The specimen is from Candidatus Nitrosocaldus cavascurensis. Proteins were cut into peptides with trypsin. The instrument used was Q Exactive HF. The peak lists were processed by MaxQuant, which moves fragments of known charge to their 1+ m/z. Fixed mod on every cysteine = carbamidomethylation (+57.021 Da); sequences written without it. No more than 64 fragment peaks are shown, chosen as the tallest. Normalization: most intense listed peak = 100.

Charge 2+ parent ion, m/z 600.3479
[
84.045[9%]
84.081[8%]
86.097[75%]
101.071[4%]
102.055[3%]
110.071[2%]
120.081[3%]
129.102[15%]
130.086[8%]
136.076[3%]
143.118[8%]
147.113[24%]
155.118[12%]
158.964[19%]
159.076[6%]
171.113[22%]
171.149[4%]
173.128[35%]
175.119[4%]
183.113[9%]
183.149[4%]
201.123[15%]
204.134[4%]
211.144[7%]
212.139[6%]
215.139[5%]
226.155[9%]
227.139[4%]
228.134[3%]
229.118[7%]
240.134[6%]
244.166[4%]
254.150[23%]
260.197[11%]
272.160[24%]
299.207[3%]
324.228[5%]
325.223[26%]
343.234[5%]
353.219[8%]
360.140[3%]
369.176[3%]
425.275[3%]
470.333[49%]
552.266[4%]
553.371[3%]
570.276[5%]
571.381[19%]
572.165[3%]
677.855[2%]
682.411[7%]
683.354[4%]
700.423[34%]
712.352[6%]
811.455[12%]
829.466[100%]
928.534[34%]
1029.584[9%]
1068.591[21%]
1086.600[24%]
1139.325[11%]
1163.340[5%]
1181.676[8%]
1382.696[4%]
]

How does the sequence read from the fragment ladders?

The neutral mass calculated from the precursor m/z 600.3479 and charge 2+ is 1198.681 Da.

y ions, from the C-terminus, starting at water plus a proton (19.018):
y1 147.113: +128.095 = K
y2 260.197: +113.084 = L/I
y4 470.333: +210.136 = a gap that could be L/I + P
y5 571.381: +101.048 = T
y6 700.423: +129.042 = E
y7 829.466: +129.043 = E
y8 928.534: +99.068 = V
y9 1029.584: +101.050 = T
y10 1086.600: +57.016 = G
Taking the last y ion from MH+ leaves 113.09 = L/I

b-ion ladder, read starting at the N-terminus, from a single proton (1.007):
b2 171.113: +170.106 = a gap that could be A + V, or G + L/I
b3 272.160: +101.047 = T

Sequence with mass gaps: LGTVEET<210.136>LK. L is written for L/I.

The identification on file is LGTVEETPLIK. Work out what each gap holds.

The gap of 210.136 is PL, calculated 210.137.
Its calculated mass is 1198.681 Da, and the precursor gives 1198.681.

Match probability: 99%
Ion assignments: 84.045 Imm-E-H2O, 84.081 Imm-K-NH3, 86.097 Imm-L/I, 102.055 Imm-E, 129.102 y1-H2O, 130.086 y1-NH3, 143.118 a2, 147.113 y1, 159.076 internal GT, 171.113 b2, 173.128 internal TV-CO, 183.113 internal TV-H2O, 183.149 internal PL-CO, 201.123 internal TV, 211.144 internal PL, 229.118 internal VE, 244.166 a3, 254.150 b3-H2O, 260.197 y2, 272.160 b3, 324.228 internal PLI, 353.219 b4-H2O, 360.140 internal EET, 425.275 internal TPLI, 470.333 y4, 553.371 y5-H2O, 571.381 y5, 682.411 y6-H2O, 700.423 y6, 712.352 b7-H2O, 811.455 y7-H2O, 829.466 y7, 928.534 y8, 1029.584 y9, 1068.591 y10-H2O, 1086.600 y10